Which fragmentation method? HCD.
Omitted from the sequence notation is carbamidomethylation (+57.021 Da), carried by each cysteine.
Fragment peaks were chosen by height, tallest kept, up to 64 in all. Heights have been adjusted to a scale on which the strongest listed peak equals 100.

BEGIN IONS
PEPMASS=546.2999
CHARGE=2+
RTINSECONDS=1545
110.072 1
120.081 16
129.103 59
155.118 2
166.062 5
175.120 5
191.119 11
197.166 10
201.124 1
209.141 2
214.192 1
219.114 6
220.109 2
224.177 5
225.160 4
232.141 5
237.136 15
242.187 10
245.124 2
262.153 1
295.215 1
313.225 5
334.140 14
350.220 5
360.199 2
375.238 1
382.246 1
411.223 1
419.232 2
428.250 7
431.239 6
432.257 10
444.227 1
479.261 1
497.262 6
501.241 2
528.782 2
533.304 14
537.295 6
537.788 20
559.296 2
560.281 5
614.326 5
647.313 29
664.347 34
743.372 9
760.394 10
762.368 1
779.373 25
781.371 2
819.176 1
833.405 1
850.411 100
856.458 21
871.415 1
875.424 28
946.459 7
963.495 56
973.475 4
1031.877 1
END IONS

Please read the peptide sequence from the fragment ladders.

The precursor m/z of 546.2999 at charge 2+ translates to a neutral mass of 1090.585 Da.

y ions: C-terminus first, starting mass water plus a proton (19.018):
y1 175.120: +156.102 = R
y2 262.153: +87.033 = S
y3 375.238: +113.085 = L/I
y4 432.257: +57.019 = G
y5 533.304: +101.047 = T
y6 664.347: +131.043 = M
y7 779.373: +115.026 = D
y8 850.411: +71.038 = A
y9 963.495: +113.084 = L/I
What is left from the last y ion to MH+: 128.10 = K

The b series is read from the N-terminus and starts from a proton (1.007):
b2 242.187: +241.180 = a gap that may be K + L/I (this step gives no order)
b3 313.225: +71.038 = A
b4 428.250: +115.025 = D
b5 559.296: +131.046 = M

The peptide that matches is KLADMTGLSR, with a calculated mass of 1090.580 Da. These steps cannot tell L from I.

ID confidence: very strong, 99%
Marked peaks: 175.120 (y1); 201.124 (internal LS); 214.192 (a2); 224.177 (b2-H2O); 225.160 (b2-NH3); 242.187 (b2); 245.124 (y2-NH3); 262.153 (y2); 295.215 (b3-H2O); 313.225 (b3); 375.238 (y3); 411.223 (b4-NH3); 428.250 (b4); 432.257 (y4); 533.304 (y5); 537.295 (precursor-H2O²⁺); 537.788 (precursor-NH3²⁺); 559.296 (b5); 647.313 (y6-NH3); 664.347 (y6); 779.373 (y7); 850.411 (y8); 946.459 (y9-NH3); 963.495 (y9)